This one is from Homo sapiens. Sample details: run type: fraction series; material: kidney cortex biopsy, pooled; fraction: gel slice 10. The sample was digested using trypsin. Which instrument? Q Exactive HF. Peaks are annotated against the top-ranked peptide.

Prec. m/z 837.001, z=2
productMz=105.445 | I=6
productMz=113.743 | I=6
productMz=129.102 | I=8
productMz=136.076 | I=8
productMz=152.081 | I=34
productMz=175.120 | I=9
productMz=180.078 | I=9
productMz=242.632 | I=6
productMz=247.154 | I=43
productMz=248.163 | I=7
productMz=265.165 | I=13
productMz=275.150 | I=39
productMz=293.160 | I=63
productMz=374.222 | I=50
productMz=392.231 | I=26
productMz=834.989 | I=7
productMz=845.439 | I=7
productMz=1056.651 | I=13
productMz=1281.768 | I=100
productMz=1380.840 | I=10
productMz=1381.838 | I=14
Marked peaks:
152.081 → a1+
175.120 → y1+
180.078 → b1+
265.165 → a2+
275.150 → b2-H2O+
293.160 → b2+
374.222 → b3-H2O+
392.231 → b3+
1056.651 → y9+
1281.768 → y12+
1380.840 → y13+
1381.838 → y13+ isotope
Peptide matches: {"[Acetyl]-HLVPGAPFLLQALVR": 0.35, "anything else": 0.65}
Measured neutral mass: 1671.987 Da